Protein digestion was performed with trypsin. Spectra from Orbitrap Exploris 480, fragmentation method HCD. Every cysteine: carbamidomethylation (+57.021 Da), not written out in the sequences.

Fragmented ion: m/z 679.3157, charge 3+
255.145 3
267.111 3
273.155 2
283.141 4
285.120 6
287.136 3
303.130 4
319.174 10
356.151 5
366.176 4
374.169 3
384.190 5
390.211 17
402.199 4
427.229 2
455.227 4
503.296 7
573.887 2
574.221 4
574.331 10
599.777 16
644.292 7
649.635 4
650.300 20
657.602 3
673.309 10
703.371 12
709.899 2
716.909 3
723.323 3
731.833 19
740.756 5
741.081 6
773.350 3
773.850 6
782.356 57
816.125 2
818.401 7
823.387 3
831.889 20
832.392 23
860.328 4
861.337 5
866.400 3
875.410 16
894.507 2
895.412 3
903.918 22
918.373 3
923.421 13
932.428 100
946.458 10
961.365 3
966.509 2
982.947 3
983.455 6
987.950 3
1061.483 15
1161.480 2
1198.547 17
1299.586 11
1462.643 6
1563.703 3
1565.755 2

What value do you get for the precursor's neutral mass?
2034.925 Da; that is (m/z − 1.00728) times 3.

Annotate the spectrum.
{"b4": 287.136, "int TGGS": 303.130, "y3": 319.174, "b5": 374.169, "y4": 390.211, "b6-H2O": 455.227, "y5": 503.296, "y6": 574.331, "y11++": 599.777, "y12++": 650.300, "precursor-H2O+++": 673.309, "y7": 703.371, "y13-NH3++": 723.323, "y13++": 731.833, "y14-H2O++": 773.350, "y14-NH3++": 773.850, "y14++": 782.356, "y8": 818.401, "y15++": 831.889, "y15++ isotope": 832.392, "y16-H2O++": 866.400, "y16++": 875.410, "y17-NH3++": 895.412, "y17++": 903.918, "y18-H2O++": 923.421, "y18++": 932.428, "y9": 946.458, "y19++": 982.947, "y19++ isotope": 983.455, "y10": 1061.483, "y11": 1198.547, "y12": 1299.586, "y13": 1462.643, "y14": 1563.703}

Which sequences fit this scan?
  ATGGSVTYTHDQDEALAGSR [99%]

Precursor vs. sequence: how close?
With a calculated m/z of 679.3154, the error comes to +0.5 ppm.

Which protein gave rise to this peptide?
N-succinylornithine carbamoyltransferase (argF, Q1D265), residues 225 to 244.

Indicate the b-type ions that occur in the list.
b4 and b5.